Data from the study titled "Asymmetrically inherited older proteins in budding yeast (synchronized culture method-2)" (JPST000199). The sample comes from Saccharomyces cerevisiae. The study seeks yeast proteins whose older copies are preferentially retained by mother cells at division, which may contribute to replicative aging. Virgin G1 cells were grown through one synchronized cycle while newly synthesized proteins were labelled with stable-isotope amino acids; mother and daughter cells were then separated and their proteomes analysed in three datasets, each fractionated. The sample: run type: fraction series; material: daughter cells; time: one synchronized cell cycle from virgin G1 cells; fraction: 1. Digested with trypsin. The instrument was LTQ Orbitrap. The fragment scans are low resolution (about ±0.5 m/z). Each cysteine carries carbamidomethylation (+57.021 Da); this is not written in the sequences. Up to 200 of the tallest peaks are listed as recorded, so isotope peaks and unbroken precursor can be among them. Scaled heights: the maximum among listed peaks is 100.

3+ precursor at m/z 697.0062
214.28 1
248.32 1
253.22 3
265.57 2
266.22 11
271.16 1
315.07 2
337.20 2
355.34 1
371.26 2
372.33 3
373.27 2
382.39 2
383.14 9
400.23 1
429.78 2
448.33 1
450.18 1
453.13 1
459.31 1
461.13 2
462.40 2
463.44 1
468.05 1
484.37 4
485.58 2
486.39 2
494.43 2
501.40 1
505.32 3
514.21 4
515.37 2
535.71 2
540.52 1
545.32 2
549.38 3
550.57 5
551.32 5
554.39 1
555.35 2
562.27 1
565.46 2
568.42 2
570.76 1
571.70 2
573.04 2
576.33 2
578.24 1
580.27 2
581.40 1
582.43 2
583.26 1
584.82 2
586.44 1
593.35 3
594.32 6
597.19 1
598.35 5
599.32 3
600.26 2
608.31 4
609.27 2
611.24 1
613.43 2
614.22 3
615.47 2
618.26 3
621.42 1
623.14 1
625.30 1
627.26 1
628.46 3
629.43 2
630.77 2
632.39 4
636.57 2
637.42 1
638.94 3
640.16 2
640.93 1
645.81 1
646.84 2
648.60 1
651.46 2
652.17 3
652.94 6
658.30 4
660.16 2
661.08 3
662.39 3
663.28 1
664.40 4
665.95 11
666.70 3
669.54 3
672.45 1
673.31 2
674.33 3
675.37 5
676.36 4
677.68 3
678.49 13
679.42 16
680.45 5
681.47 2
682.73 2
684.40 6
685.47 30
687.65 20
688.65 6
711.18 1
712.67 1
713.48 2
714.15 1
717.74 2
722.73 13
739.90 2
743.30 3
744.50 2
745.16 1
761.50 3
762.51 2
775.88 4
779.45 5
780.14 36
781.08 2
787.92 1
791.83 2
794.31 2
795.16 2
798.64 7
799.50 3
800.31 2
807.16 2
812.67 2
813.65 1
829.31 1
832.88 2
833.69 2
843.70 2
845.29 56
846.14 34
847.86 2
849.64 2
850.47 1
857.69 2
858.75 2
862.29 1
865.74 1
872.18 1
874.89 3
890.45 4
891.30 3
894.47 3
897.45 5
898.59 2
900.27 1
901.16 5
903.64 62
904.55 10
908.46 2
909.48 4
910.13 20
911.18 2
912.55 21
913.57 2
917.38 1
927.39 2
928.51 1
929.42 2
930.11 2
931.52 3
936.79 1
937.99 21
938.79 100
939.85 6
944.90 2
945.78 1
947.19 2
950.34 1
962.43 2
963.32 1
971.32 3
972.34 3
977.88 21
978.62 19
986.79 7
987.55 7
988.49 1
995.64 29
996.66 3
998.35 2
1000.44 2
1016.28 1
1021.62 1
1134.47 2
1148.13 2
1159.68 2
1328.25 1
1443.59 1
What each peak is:
  938.79 y16++
  903.64 b16-H2O++
  845.29 y14++
  780.14 y13++
  995.64 y17++
  912.55 b16++
  910.13 y15++
  665.95 y11++
  266.22 y2
  383.14 b4-NH3
  987.55 y8
  628.46 y5
  988.49 y8 iso1
Candidate peptides:
1. VNGEMDIDDIEDDK(+6)LDLK(+6)	99%
Monoisotopic mass: 2087.9971 Da
Error: -0.2 ppm
Explained intensity: 38%
Precursor neutral mass: 2087.997 Da
Order taken from the database: D6-I7, D8-I10, E11-D13, K14-D16, L17-K18